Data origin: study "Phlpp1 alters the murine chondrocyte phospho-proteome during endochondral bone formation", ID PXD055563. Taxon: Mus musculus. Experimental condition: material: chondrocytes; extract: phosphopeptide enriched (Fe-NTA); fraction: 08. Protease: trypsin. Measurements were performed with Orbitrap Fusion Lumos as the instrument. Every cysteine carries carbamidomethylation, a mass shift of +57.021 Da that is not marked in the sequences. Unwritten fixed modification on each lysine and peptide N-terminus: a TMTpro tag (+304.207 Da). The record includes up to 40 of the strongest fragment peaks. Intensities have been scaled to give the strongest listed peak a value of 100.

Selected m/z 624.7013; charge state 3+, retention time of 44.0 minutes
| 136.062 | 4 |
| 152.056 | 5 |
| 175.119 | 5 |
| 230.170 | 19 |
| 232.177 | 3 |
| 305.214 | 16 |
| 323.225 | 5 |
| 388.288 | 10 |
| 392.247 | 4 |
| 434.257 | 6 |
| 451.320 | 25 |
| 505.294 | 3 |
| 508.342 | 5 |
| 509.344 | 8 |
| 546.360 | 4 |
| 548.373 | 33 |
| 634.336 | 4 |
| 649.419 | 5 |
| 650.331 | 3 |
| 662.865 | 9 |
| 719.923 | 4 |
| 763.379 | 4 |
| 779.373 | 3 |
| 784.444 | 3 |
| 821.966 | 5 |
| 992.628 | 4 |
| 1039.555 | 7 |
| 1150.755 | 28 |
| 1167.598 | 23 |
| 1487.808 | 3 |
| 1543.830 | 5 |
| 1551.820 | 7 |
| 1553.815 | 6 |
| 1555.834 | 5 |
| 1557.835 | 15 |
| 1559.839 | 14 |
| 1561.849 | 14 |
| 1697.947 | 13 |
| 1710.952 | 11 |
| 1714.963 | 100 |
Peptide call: EAEEKEPK
Match confidence: confident
Alternative assignments: none
Molecular formula: C64[13C]21H141N13[15N]6O26
Calculated monoisotopic mass: 1871.0822 Da
Backbone bonds with an ion: 6 of 7
Organism: Mus musculus
Observed mass: 1871.082 Da
Fragment ions:
y1	451.320
y2	548.373
y7^2	719.923
b1	434.257
b2	505.294
b3	634.336
b4	763.379
b6^2	662.865
y4-H2O^2	546.360
whole tag	305.214